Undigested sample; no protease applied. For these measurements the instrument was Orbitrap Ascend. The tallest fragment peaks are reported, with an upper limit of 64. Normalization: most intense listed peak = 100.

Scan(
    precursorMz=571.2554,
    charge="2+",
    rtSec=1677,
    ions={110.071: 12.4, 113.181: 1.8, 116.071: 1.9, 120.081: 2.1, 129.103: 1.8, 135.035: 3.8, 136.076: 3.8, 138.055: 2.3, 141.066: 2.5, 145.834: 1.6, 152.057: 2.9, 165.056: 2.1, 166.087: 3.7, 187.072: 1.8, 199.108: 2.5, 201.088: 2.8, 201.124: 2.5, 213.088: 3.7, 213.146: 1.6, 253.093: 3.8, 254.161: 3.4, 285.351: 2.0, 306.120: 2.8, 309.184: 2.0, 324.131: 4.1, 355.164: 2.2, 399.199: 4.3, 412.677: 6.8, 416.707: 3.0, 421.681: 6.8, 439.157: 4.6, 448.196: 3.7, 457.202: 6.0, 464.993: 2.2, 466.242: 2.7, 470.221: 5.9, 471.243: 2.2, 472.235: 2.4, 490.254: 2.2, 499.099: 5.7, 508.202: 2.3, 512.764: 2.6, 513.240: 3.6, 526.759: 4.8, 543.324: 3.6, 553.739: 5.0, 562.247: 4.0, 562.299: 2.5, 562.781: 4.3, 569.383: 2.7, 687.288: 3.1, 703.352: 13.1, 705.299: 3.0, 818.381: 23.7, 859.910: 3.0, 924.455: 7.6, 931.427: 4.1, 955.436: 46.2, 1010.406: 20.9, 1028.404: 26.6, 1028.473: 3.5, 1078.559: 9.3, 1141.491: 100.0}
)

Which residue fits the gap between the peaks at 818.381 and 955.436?
The residue matching the gap of 137.055 is histidine (H), residue mass 137.059.

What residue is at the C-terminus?
The residue is leucine or isoleucine (L/I).

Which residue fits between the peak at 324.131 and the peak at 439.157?
Gap 115.026: aspartate (D), residue mass 115.027.

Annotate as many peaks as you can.
imm H	110.071
imm Y	136.076
b2	187.072
b3-H2O	306.120
b3	324.131
b4	439.157
b7(2+)	448.196
prec-H2O(2+)	562.247
y5	703.352
y6	818.381
y7	955.436
b8	1010.406

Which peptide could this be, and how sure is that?
GEHDYRHDI
How sure: 99%
Other candidates: nothing close

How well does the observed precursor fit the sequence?
With a calculated m/z of 571.2547, the error comes to +1.2 ppm.